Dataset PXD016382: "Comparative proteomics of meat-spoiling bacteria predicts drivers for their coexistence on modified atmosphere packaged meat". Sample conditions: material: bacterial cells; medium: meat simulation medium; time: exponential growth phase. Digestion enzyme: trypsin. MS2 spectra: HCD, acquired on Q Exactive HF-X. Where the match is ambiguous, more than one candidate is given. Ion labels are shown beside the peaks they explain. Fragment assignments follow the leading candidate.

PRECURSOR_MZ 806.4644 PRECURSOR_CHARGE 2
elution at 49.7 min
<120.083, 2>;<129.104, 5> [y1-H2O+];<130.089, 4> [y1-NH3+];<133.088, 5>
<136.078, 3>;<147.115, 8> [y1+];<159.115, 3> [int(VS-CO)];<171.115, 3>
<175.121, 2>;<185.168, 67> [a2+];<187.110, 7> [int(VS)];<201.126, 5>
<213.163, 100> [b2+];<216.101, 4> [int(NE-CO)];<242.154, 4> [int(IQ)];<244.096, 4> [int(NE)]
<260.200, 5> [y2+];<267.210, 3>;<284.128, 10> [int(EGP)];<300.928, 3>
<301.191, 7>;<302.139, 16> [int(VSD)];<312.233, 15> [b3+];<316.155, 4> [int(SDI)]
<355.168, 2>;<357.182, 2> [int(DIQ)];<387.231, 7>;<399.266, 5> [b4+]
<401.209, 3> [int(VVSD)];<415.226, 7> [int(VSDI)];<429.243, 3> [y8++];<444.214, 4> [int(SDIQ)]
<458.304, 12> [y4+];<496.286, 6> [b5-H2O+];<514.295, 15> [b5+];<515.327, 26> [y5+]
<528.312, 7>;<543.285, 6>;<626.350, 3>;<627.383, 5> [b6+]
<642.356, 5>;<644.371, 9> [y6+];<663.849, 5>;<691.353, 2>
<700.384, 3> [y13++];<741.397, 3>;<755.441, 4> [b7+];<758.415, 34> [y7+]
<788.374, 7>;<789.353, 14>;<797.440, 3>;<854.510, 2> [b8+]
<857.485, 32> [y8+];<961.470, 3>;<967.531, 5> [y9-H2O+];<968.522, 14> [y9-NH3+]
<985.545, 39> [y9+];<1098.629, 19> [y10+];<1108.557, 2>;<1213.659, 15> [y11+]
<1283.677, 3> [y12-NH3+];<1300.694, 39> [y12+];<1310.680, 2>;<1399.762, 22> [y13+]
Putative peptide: LVVSDIQVNEGPTLK
Conf.: almost certain
Close rivals: -
Mass error: +16.3 ppm
Intensity explained: 85%
Backbone bonds with an ion: 12 of 14
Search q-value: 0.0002
Protein match: Large ribosomal subunit protein uL22 (rplV, A0A1D2LCI4)
Organism: Brochothrix thermosphacta
Measured neutral mass: 1610.914 Da
Residues the ladder does not order: L1-V2, P12-T13